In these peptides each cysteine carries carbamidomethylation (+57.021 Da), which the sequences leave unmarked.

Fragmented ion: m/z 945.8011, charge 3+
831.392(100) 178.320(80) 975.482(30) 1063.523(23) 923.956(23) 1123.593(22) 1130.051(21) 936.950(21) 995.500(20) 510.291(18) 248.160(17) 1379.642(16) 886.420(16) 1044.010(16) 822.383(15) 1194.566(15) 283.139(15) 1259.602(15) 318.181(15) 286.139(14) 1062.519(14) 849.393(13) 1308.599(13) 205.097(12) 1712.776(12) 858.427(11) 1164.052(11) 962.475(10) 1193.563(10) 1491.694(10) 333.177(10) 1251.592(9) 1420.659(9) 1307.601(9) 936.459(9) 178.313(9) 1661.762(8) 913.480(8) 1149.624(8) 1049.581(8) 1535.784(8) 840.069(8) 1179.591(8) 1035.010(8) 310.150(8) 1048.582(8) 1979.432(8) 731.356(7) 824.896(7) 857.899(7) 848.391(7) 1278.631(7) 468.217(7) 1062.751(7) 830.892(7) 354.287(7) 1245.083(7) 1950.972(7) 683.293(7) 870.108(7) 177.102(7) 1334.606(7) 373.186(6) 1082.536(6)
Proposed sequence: GFICVTAHPVGCEANVKEQIDYVTK (99%)
PTMs: only the fixed ones
Elemental formula: C124H195N33O39S2
Share of listed intensity explained: 33%
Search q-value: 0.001
Observed mass: 2834.381 Da
Order not shown by the fragments: G1-F2, T6-A7, P9-V10, G11-V16, E18-D21, T24-K25
Peak identities:
177.102	a2+
205.097	b2+
248.160	y2+
310.150	internal TAH
318.181	b3+
373.186	internal ICV
510.291	y4+
731.356	b7-H2O+
840.069	y22+++
848.391	b16-NH3++
858.427	a8+
886.420	b8+
975.482	y17++
995.500	y8+
1035.010	y18-H2O++
1044.010	y18++
1082.536	b10+
1123.593	y9+
1130.051	y20++
1179.591	y21++
1245.083	b22++
1259.602	y22++
1712.776	b16+

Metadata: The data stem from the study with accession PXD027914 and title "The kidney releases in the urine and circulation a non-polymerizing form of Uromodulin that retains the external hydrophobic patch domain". Conditions of this sample: organism: Homo sapiens; method: Orbitrap Fusion Lumos, trypsin digest, EThcD. Proteolysis was carried out with trypsin. Fragmentation used: HCD.